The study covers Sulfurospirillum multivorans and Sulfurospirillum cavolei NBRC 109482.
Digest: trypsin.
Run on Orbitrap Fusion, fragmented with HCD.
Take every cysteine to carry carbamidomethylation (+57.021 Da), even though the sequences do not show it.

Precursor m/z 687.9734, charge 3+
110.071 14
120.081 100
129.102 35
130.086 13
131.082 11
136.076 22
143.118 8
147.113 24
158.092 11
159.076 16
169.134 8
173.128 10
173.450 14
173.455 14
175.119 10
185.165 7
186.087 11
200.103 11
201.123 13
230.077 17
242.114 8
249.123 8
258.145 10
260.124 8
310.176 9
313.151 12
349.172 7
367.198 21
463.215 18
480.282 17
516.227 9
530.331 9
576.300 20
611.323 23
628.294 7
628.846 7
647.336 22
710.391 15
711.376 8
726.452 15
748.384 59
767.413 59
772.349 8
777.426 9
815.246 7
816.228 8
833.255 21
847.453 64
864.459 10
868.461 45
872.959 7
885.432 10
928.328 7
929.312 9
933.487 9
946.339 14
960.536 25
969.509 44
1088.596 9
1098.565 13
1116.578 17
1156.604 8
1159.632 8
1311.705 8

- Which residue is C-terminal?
  Lysine, K.

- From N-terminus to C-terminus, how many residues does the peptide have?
  19 residues long.

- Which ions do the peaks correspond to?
  y1 (147.113); y2 (310.176); y3 (367.198); y4 (480.282); y5 (611.323); y6 (710.391); y7 (767.413); y8 (868.461); y9 (969.509); y10 (1116.578); b2 (230.077); b8 (833.255); b9 (946.339); y1-H2O (129.102); y1-NH3 (130.086); y10-H2O (1098.565); b8-H2O (815.246); b8-NH3 (816.228); b9-H2O (928.328); b9-NH3 (929.312); int(FT) (249.123); int(TGV) (258.145); imm F (120.081); imm Y (136.076)

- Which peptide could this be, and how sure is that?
  DNGNDDSDIFTTGVMLGYK
P(correct): 99%
Alternatives: none close
Another precursor seems to contribute: SATAESVSGLAQIVTAINSDK, 3+, precursor 688.03. Ions: b2 (159.076); b3 (260.124); y3 (349.172); y4 (463.215); y5 (576.300); y6 (647.336); y7 (748.384); y8 (847.453); y9 (960.536); y10 (1088.596); y11 (1159.632)